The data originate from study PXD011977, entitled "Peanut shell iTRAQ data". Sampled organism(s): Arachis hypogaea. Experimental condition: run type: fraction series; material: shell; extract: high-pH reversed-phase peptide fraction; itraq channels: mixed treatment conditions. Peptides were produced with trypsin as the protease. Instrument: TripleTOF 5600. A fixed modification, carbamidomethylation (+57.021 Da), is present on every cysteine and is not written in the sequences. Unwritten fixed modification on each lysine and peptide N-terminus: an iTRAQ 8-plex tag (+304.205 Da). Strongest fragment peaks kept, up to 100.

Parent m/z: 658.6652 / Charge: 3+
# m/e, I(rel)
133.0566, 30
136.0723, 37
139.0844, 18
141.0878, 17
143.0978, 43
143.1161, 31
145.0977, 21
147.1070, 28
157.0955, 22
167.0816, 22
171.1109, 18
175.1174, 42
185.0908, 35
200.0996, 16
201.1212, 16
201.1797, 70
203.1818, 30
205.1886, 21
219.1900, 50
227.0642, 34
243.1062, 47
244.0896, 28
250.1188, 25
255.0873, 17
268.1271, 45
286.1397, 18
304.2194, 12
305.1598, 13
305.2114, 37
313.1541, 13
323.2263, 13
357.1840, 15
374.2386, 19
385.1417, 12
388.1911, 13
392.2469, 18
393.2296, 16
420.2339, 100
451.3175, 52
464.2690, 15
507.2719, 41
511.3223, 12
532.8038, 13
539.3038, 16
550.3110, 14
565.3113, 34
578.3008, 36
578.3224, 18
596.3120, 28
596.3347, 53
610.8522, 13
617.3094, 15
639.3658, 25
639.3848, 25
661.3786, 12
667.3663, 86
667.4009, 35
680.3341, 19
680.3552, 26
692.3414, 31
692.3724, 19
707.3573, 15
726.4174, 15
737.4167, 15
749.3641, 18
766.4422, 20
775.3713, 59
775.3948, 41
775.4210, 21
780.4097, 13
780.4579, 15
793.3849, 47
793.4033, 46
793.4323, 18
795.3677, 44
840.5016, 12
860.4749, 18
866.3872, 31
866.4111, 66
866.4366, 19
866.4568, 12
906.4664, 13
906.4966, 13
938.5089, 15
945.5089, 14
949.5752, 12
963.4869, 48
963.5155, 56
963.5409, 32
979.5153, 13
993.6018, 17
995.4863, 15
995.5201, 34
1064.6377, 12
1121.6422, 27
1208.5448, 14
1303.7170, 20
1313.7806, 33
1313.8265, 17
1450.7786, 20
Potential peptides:
1) SFGAVGDGLADDTAAFR [99%]
Molecular formula: C79[13C]7H132N23[15N]O29; Monoisotopic mass: 1972.9797 Da; Precursor neutral mass: 1972.974 Da
Identified fragments: 175.1174 y1 | 305.1598 y2-NH3 | 305.2114 intact tag | 392.2469 b1 | 393.2296 y3 | 464.2690 y4 | 511.3223 a2 | 539.3038 b2 | 565.3113 y5 | 578.3224 b3-H2O | 596.3347 b3 | 667.3663 b4 | 680.3341 y6 | 766.4422 b5 | 795.3677 y7 | 866.4111 y8 | 995.5201 b8 | 1208.5448 y12